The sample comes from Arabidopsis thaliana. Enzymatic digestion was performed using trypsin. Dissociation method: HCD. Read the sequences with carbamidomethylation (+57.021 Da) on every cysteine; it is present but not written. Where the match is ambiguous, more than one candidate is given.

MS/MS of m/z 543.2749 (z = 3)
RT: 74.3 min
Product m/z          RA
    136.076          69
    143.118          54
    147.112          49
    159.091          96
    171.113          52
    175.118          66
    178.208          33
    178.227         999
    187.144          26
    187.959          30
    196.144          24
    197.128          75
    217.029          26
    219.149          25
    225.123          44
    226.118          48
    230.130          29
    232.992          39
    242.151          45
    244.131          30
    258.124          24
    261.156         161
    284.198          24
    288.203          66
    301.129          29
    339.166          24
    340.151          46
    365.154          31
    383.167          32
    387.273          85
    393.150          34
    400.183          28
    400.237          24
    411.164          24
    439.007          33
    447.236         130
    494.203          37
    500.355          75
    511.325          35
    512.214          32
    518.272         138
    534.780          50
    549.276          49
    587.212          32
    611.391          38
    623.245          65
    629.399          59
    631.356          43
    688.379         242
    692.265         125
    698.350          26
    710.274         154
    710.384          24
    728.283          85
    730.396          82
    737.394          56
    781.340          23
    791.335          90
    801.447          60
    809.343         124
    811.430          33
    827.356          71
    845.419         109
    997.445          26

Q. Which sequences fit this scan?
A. EGSHTESVLGLAWNK
Chance of being right: 99%

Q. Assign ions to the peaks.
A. 147.112 y1+; 159.091 W immonium; 242.151 internal-GLA; 244.131 y2-NH3+; 261.156 y2+; 284.198 internal-LGL; 383.167 a4+; 393.150 b4-H2O+; 411.164 b4+; 447.236 y3+; 494.203 b5-H2O+; 512.214 b5+; 518.272 y4+; 623.245 b6-H2O+; 631.356 y5+; 688.379 y6+; 710.274 b7-H2O+; 728.283 b7+; 809.343 b8-H2O+; 827.356 b8+; 997.445 b10+

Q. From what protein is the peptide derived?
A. Uncharacterized protein (AXX17_At4g22230, A0A178UW65), residues 261 to 275 (not unique: other genes encoding it, 1).

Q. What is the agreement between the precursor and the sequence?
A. The calculated m/z equals 543.2740; accordingly, the error equals +1.6 ppm.